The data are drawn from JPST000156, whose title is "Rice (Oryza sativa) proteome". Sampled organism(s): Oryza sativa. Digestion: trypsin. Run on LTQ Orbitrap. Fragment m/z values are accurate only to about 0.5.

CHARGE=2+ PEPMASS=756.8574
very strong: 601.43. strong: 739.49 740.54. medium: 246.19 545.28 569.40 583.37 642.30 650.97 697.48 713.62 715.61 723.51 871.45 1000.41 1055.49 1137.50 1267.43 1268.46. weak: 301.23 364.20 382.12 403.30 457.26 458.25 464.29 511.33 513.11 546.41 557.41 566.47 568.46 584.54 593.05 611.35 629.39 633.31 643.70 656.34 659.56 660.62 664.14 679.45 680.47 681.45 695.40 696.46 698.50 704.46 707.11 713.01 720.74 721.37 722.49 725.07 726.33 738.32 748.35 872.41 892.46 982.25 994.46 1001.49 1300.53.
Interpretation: VLYHEDPNSPDAR
Confidence: 99%
Formula: C65H97N19O23
Calculated monoisotopic mass: 1511.7005 Da
Share of listed intensity explained: 36%
Bonds covered: 7 of 12
Interpreted peaks:
246.19	y2
458.25	y4
545.28	y5
546.41	y5 13C
569.40	y10++
642.30	b5
650.97	y11++
738.32	y7-H2O
739.49	b6-H2O or y7-NH3
871.45	y8
872.41	y8 13C
1000.41	y9
1001.49	y9 13C
1055.49	b9
1137.50	y10
1267.43	b11
1268.46	b11 13C